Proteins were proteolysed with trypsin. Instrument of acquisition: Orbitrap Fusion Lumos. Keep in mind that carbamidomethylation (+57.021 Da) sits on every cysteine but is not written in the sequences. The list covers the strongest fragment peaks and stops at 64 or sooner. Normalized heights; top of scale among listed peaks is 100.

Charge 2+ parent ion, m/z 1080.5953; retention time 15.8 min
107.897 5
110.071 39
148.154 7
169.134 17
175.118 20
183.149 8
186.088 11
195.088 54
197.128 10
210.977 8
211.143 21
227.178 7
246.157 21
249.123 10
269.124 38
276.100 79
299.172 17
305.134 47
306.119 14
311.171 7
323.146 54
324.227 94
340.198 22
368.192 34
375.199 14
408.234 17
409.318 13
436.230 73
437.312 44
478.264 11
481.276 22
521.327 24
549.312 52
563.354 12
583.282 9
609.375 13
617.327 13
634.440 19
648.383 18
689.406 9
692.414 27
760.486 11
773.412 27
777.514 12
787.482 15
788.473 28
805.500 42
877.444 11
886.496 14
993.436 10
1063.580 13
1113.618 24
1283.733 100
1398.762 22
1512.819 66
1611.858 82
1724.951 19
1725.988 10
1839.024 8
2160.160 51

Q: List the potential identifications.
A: HGQLIVNDGINLLGVLEEAR (confidence 99%)

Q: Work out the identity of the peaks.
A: 175.118 (y1 +R), 246.157 (y2 +A), 375.199 (y3 +E), 617.327 (y5 +LE), 773.412 (y7 +GV), 886.496 (y8 +L), 1113.618 (y10 +NL), 1283.733 (y12 +GI), 1398.762 (y13 +D), 1512.819 (y14 +N), 1611.858 (y15 +V), 1724.951 (y16 +I), 195.088 (b2 +HG), 323.146 (b3 +Q), 436.230 (b4 +L), 549.312 (b5 +I), 648.383 (b6 +V), 877.444 (b8 +ND), 305.134 (b3-H2O), 306.119 (b3-NH3), 408.234 (a4), 186.088 (internal-GQ), 227.178 (internal-LI), 299.172 (internal-GQL), 110.071 (Imm-H)

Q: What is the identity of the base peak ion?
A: Peak at m/z 1283.733, assigned y12: the last 12 residues (GINLLGVLEEAR), charge 1+.